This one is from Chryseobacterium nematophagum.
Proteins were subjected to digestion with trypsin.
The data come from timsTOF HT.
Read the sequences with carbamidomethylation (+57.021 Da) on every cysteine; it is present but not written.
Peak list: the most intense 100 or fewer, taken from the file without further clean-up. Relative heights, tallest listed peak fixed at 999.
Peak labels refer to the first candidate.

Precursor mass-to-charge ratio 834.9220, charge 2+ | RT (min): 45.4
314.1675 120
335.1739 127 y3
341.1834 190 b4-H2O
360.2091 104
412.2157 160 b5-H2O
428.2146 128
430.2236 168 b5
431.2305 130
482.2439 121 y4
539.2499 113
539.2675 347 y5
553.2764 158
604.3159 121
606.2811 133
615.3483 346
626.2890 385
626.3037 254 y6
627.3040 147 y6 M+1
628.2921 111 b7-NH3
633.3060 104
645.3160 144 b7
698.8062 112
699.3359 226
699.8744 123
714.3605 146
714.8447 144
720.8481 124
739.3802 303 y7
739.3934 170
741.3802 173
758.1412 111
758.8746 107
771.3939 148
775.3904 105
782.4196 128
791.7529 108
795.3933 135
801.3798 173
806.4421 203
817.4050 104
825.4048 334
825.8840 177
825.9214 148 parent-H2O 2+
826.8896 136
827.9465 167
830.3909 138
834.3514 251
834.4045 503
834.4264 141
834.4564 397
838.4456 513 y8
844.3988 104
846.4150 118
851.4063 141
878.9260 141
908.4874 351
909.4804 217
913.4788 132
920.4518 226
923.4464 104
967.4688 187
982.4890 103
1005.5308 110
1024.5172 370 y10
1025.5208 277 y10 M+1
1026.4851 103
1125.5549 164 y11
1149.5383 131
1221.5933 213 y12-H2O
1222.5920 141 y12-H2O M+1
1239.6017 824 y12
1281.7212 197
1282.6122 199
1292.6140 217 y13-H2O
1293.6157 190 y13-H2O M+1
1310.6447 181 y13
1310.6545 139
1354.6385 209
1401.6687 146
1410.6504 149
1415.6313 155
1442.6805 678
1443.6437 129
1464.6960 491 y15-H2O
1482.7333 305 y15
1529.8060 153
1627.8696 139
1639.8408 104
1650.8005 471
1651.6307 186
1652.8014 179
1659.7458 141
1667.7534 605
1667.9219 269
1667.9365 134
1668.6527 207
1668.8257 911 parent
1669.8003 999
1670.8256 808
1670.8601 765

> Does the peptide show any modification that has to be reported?
No, there is none to report.

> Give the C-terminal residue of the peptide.
It is lysine (K).

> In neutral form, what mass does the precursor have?
1667.829 Da, calculated as (m/z − 1.00728) × 2.

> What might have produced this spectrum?
SVTAANTDAVLSGFGMK, very strong, 99%

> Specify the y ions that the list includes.
y3, y4, y5, y6, y7, y8, y10, y11, y12, y13 and y15.

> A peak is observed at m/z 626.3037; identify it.
At m/z 626.3037: y6, corresponding to the last 6 residues (SGFGMK), charge 1+.